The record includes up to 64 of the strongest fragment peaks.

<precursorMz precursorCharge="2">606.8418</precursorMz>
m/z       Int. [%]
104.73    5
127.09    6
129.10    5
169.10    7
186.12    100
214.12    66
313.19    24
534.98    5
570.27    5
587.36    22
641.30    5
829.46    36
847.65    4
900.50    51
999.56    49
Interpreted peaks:
129.10	y1-H2O
186.12	a2
214.12	b2
313.19	b3
587.36	y5
829.46	y8
900.50	y9
999.56	y10
Top hit: NVVAGANPMVLK (highly likely, 90%)
PTMs: none; Elemental formula: C53H93N15O15S; Calculated monoisotopic mass: 1211.6696 Da; Mass error: -0.5 ppm; Share of listed intensity explained: 91%; Cleavages seen: 4 of 11; Source protein: Chaperonin GroEL (groL, A0A4P9CBZ7); Organism: Eubacterium maltosivorans; Residues whose order the peaks leave open: N1-V2, G5-N7, P8-K12

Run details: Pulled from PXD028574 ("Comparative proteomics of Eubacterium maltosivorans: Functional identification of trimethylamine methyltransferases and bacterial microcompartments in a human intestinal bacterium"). The sample was sourced from Eubacterium maltosivorans. Experimental condition: material: cells; medium: basal medium with 2.5 g/L peptone and 2.5 g/L yeast extract; time: late exponential phase. Proteins were cut into peptides with trypsin. Instrument: Orbitrap Exploris 480; fragmentation: HCD.